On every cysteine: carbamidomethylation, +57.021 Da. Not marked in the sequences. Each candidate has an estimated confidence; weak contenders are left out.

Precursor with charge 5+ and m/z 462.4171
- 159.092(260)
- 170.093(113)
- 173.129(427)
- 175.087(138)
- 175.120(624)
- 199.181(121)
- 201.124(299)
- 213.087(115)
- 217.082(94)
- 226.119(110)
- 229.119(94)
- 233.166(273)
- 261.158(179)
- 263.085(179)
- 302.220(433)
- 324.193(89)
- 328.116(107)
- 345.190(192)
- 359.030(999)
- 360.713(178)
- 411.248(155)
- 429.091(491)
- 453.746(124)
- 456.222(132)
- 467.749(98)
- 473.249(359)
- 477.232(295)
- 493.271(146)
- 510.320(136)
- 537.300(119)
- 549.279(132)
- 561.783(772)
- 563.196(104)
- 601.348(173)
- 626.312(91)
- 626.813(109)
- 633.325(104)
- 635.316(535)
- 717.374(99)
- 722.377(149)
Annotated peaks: 175.120 (y1) | 411.248 (y3) | 510.320 (y4) | 324.193 (y5 2+) | 467.749 (y8 2+) | 549.279 (y9 2+) | 226.119 (b2-NH3) | 159.092 (immonium W)
Proposed peptide: KNYPDDWEYYDTAHVVHR
Certainty: 0.90
Modified residues: none
Molecular formula: C105H142N28O32
Monoisotopic mass: 2307.0345 Da
Explained intensity: 17%
Organism: Kuenenia stuttgartiensis
Neutral mass: 2307.049 Da

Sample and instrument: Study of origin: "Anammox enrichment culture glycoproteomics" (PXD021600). Organisms in this study: Candidatus Kuenenia stuttgartensis and Candidatus Brocadia sapporoensis. Recorded for this sample: material: enrichment culture biomass. Proteolysis: trypsin. The spectra come from Q Exactive, and fragmentation was by HCD.